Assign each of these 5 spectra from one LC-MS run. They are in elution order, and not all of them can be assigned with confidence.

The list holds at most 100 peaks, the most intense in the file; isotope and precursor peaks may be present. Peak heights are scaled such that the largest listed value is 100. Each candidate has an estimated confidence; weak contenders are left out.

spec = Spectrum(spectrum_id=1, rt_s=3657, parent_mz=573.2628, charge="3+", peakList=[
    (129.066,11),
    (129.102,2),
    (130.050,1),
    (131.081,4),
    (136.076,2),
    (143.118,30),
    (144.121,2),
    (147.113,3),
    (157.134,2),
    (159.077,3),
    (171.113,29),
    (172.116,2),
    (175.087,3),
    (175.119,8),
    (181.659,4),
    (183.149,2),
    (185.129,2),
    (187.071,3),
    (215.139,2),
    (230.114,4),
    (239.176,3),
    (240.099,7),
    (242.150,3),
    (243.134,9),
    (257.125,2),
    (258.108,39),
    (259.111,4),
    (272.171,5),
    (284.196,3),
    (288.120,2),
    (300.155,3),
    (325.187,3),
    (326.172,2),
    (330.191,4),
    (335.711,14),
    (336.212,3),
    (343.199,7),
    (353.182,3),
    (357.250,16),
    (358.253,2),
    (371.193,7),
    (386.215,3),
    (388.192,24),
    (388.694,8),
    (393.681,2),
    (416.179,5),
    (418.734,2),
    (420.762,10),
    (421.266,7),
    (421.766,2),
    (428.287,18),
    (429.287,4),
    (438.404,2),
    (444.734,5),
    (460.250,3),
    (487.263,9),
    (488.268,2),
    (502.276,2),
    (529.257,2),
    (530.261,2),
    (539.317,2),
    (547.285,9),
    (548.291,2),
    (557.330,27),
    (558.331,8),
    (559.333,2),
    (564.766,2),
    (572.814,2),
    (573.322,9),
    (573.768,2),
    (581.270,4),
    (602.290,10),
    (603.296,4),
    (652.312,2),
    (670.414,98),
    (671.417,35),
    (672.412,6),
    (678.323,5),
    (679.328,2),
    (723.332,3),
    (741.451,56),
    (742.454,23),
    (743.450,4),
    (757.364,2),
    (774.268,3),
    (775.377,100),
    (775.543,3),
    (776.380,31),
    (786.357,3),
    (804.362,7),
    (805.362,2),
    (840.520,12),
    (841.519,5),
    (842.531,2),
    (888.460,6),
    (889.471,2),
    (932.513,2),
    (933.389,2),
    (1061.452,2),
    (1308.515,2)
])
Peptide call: SAEQIQQEW[Oxidation]DTNPR, 40%
Neutral mass: 1716.767 Da
Fragment assignments: 175.119 y1 +R | 272.171 y2 +P | 386.215 y3 +N | 487.263 y4 +T | 602.290 y5 +D | 804.362 y6 +W[Oxidation] | 1061.452 y8 +QE | 159.077 b2 +SA | 288.120 b3 +E | 416.179 b4 +Q | 529.257 b5 +I | 786.357 y6-H2O | 393.681 y6-H2O^2 | 131.081 a2 | 488.268 y4+i | 603.296 y5+i | 805.362 y6+i

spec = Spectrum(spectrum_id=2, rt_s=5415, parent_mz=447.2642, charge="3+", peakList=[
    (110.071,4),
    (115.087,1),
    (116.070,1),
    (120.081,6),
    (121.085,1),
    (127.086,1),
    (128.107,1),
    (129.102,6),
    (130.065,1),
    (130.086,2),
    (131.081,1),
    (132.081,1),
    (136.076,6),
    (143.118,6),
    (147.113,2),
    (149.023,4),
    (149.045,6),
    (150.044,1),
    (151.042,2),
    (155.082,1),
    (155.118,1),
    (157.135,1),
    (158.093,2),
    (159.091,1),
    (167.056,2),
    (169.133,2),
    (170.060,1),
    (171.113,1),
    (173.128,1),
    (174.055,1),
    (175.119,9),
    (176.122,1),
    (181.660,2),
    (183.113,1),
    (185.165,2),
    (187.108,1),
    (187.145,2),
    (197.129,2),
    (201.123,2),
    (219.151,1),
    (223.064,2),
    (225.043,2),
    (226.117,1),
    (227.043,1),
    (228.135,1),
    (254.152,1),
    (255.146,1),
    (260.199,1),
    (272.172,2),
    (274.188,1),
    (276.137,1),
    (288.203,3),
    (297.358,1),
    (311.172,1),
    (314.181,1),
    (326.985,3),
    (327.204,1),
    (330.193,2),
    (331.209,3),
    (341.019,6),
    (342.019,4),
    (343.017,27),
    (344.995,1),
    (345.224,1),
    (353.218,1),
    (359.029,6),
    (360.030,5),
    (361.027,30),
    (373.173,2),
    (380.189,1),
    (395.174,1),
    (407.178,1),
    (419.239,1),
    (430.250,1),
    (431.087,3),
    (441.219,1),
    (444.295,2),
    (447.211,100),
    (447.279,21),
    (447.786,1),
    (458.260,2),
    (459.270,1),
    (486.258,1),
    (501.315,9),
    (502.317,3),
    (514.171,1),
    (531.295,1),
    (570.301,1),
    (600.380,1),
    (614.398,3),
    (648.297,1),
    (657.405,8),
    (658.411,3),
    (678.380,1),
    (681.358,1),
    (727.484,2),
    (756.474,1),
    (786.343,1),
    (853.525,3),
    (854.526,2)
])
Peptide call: AVSDIPVGVGLGVR selected as M+1, 99%
Bond coverage: 11 of 13
Species: Mycobacterium tuberculosis
Neutral mass: 1338.771 Da (M+1 peak)
Stretches of unproven order: A1-V2, S3-D4
Fragment assignments: 175.119 y1 +R | 274.188 y2 +V | 331.209 y3 +G | 444.295 y4 +L | 501.315 y5 +G | 600.380 y6 +V | 657.405 y7 +G | 756.474 y8 +V | 853.525 y9 +P | 171.113 b2 +AV | 373.173 b4 +SD | 486.258 b5 +I | 158.093 y1-NH3 | 314.181 y3-NH3 | 143.118 a2 | 458.260 a5 | 228.135 internal-GLG | 254.152 internal-PVG | 327.204 internal-GVGL | 353.218 internal-PVGV | 176.122 y1+i | 502.317 y5+i | 658.411 y7+i | 854.526 y9+i

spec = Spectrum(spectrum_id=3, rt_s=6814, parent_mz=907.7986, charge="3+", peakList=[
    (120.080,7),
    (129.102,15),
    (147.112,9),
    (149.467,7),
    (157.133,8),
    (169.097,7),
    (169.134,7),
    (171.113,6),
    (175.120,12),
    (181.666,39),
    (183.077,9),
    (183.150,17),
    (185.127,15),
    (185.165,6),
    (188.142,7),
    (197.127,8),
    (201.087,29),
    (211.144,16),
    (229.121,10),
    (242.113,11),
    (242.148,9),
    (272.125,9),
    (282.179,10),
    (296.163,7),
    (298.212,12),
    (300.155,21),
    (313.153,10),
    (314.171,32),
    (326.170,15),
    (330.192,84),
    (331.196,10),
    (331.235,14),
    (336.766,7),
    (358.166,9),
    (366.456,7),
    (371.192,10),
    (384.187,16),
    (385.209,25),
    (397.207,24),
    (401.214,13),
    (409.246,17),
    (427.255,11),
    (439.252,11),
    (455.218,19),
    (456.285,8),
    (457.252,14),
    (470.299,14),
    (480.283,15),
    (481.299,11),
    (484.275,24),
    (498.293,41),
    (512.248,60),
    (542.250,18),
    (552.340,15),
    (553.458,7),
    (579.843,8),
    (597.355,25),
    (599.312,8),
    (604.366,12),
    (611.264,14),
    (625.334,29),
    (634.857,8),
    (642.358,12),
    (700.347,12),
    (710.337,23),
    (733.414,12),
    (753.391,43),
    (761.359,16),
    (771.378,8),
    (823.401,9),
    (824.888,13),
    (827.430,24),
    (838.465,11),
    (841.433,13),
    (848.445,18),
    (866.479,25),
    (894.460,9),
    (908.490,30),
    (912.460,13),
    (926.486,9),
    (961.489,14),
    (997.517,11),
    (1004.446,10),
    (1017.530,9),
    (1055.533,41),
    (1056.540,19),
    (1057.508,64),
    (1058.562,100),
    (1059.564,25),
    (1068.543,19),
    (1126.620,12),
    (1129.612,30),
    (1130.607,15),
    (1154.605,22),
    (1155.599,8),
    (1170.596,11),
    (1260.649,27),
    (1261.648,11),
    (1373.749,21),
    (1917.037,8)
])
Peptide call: RVEDVLDVEVPLADLPAQAEAWER selected as M+1, 85%
Bond coverage: 9 of 23
Species: Mycobacterium tuberculosis
Neutral mass: 2720.374 Da (M+1 peak)
Stretches of unproven order: R1-V5, L6-D7, P11-D14, P16-Q18, A19-E23
Fragment assignments: 175.120 y1 +R | 761.359 y6 | 1057.508 y9 +PAQ | 1170.596 y10 +L | 599.312 b5 | 300.155 b5^2 | 827.430 b7 +LD | 926.486 b8 +V | 1055.533 b9 +E | 1154.605 b10 +V | 120.080 b2-NH3^2 | 242.113 b4-NH3^2 | 1056.540 b9+i | 1155.599 b10+i

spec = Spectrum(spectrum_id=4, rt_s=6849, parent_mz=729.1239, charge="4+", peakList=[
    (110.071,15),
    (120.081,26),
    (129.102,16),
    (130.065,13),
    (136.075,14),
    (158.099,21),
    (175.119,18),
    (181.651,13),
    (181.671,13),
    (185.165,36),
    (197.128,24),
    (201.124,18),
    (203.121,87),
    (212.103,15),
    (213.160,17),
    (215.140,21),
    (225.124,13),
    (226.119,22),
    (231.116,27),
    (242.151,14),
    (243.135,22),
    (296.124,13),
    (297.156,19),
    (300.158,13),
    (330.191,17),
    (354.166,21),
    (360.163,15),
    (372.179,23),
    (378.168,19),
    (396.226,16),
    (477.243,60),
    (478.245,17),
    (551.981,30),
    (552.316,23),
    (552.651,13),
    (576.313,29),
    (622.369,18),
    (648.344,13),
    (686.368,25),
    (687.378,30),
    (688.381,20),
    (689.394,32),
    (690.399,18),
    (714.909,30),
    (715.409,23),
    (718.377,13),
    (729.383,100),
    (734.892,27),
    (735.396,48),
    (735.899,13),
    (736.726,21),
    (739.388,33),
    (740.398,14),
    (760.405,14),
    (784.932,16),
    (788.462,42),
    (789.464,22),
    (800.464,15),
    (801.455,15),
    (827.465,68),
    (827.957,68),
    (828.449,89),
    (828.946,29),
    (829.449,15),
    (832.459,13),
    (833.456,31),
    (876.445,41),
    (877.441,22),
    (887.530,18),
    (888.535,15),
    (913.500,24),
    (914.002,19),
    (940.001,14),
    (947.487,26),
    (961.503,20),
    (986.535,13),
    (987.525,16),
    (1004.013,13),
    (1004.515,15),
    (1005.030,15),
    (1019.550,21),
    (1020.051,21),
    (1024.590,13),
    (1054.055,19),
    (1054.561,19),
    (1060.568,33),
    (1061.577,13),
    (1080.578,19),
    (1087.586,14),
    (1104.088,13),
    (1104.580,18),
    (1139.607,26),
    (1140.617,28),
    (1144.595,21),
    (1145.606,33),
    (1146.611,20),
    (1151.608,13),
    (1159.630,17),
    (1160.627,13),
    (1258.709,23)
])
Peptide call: MVEAGFATVEDVDKAVVAGLSHPM[Oxidation]GPLR selected as M+1, 90%
Bond coverage: 10 of 27
Species: Mycobacterium tuberculosis
Neutral mass: 2912.466 Da (M+1 peak)
Stretches of unproven order: M1-V2, A4-F6, T8-V9, E10-V12, D13-V17, G19-H22, P23-L27
Fragment assignments: 175.119 y1 +R | 686.368 y6 | 1080.578 y10 | 1151.608 y11 +A | 576.313 y11^2 | 832.459 y16^2 | 1004.013 y19^2 +EDV | 1104.088 y21^2 +TV | 1139.607 y22^2 +A | 231.116 b2 +MV | 360.163 b3 +E | 622.369 y6-CH4SO | 203.121 a2 | 110.071 Imm-H | 120.081 Imm-F | 1004.515 y19^2+i | 1104.580 y21^2+i

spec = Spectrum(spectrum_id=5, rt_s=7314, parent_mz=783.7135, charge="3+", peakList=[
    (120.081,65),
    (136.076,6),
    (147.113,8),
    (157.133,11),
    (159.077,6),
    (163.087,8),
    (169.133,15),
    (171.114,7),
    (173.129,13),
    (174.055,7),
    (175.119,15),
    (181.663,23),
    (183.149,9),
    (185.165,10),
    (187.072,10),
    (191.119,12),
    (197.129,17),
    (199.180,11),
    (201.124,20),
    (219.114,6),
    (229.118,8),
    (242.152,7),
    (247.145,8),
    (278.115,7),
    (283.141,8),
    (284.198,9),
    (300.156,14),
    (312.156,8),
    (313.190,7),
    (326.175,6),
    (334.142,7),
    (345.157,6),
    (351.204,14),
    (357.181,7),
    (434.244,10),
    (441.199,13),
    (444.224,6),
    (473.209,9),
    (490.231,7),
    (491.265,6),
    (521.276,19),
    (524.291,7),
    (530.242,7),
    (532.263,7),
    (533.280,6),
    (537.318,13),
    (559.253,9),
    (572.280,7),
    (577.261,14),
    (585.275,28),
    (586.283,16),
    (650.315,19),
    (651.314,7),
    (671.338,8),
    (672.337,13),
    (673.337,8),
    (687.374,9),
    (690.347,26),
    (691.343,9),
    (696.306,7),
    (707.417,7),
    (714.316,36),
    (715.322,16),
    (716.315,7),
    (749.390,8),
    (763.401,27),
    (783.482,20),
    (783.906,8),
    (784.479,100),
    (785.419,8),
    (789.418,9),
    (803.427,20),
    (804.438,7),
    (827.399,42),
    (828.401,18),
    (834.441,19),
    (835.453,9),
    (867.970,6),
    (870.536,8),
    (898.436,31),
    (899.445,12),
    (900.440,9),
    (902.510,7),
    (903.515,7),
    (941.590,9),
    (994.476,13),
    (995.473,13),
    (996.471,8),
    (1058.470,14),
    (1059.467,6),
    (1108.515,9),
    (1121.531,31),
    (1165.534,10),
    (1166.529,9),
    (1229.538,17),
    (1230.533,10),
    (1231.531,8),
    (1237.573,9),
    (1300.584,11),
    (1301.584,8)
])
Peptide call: LSW[Trp->Kynurenin]ADLIVFAGNC[Carbamidomethyl]ALESM[Oxidation]GFK, 45%; LSW[Trp->Kynurenin]ADLLVFAGNC[Carbamidomethyl]ALESM[Oxidation]GFK, 45%
These differ only by I and L, which have the same mass.
Neutral mass: 2348.119 Da
Fragment assignments under the best match: 147.113 y1 +K | 351.204 y3 +GF | 585.275 y5 +SM[Oxidation] | 714.316 y6 +E | 827.399 y7 +L | 898.436 y8 +A | 1058.470 y9 +C[Carbamidomethyl] | 1229.538 y11 +GN | 1300.584 y12 +A | 201.124 b2 +LS | 577.261 b5 +W[Trp->Kynurenin]AD | 690.347 b6 +L | 803.427 b7 +I | 902.510 b8 +V | 434.244 y4-CH4SO | 521.276 y5-CH4SO | 650.315 y6-CH4SO | 696.306 y6-H2O | 763.401 y7-CH4SO | 834.441 y8-CH4SO | 994.476 y9-CH4SO | 1108.515 y10-CH4SO | 1165.534 y11-CH4SO | 444.224 b4-H2O | 559.253 b5-H2O | 672.337 b6-H2O | 785.419 b7-H2O | 173.129 a2 | 300.156 internal-ADL | 490.231 internal-W[Trp->Kynurenin]ADL | 120.081 Imm-F | 586.283 y5+i | 651.314 y6-CH4SO+i | 673.337 b6-H2O+i | 715.322 y6+i | 804.438 b7+i | 828.401 y7+i | 899.445 y8+i | 903.515 b8+i | 995.473 y9-CH4SO+i | 996.471 y9-CH4SO+2i | 1059.467 y9+i | 1166.529 y11-CH4SO+i | 1230.533 y11+i | 1231.531 y11+2i | 1301.584 y12+i

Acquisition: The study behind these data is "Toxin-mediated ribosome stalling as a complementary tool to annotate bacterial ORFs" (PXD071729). The sample was obtained from Mycobacterium tuberculosis H37Rv. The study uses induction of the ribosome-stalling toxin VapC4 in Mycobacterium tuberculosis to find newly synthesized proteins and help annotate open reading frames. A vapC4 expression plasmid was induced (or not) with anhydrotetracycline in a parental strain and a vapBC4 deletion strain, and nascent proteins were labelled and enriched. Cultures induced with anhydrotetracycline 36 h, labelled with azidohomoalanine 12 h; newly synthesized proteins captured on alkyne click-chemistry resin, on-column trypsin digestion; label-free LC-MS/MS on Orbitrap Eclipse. Protease for the digest: trypsin. What were the spectra measured on? Orbitrap Eclipse.